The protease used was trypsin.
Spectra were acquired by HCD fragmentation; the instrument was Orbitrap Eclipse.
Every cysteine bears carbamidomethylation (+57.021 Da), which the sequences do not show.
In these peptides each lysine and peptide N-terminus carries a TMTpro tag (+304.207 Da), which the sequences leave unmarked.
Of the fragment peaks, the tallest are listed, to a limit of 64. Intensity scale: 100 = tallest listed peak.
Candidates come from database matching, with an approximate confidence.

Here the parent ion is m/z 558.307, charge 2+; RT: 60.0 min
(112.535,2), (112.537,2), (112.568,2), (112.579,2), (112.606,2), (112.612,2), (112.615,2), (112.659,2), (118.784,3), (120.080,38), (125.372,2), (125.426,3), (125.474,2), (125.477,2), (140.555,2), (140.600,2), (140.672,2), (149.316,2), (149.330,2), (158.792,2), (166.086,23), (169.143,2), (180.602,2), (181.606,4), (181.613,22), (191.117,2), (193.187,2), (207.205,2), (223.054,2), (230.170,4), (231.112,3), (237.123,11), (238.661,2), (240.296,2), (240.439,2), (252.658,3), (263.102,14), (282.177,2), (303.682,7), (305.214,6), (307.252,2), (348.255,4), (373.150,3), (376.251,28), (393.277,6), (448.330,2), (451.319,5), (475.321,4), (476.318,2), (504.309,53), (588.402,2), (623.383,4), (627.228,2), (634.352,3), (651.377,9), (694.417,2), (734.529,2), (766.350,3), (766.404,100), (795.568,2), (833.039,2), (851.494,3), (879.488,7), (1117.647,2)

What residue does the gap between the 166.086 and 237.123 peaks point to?
Subtraction gives 71.037, which matches the residue mass of alanine (A) (71.037).

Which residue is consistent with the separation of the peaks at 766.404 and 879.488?
A residue mass of 113.084, that of leucine or isoleucine (L/I), matches the observed gap of 113.084.

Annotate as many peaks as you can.
immonium F 120.080; y1 166.086; y2 237.123; int. FD 263.102; cleaved tag 305.214; a1 348.255; b1 376.251; a2 476.318; b2 504.309; a3 623.383; b3-NH3 634.352; b3 651.377; b4 766.404; a5 851.494; b5 879.488

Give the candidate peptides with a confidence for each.
1) AQFDLAF | very high